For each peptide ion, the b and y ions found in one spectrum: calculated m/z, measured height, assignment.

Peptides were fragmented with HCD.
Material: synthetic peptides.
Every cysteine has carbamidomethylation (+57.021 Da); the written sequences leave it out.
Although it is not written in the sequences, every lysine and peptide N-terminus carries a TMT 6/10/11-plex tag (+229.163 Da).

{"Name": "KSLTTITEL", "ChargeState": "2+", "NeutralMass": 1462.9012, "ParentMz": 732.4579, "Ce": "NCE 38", "mz": [132.10, 261.14, 362.19, 444.80, 495.32, 551.87, 587.43, 602.39, 666.91, 674.46, 787.54, 888.59, 989.64, 1102.72, 1203.77], "ab": [2, 2, 3, 26, 100, 51, 4, 46, 30, 3, 4, 7, 10, 5, 2], "label": ["y1", "y2", "y3", "b4++", "b5++", "b6++", "b1", "b7++", "b8++", "b2", "b3", "b4", "b5", "b6", "b7"]}

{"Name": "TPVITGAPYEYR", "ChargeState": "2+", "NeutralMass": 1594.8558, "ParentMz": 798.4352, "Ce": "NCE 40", "mz": [175.12, 331.22, 338.18, 428.27, 467.22, 527.34, 630.29, 640.42, 727.34, 741.47, 855.40, 869.53, 956.45, 1069.53, 1168.60, 1265.65], "ab": [57, 100, 93, 2, 4, 30, 2, 11, 14, 4, 10, 11, 13, 9, 3, 20], "label": ["y1", "b1", "y2", "b2", "y3", "b3", "y4", "b4", "y5", "b5", "y7", "b7", "y8", "y9", "y10", "y11"]}

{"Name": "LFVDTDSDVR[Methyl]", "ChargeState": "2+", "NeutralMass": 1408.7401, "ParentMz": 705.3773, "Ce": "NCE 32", "mz": [189.13, 288.20, 343.25, 490.26, 490.32, 589.39, 704.42, 706.34, 805.47, 821.36, 920.49, 1067.50, 1122.55, 1221.62], "ab": [10, 100, 14, 9, 7, 5, 13, 8, 1, 2, 8, 6, 30, 2], "label": ["y1", "y2", "b1", "y4", "b2", "b3", "b4", "y6", "b5", "y7", "b6", "y9", "b8", "b9"]}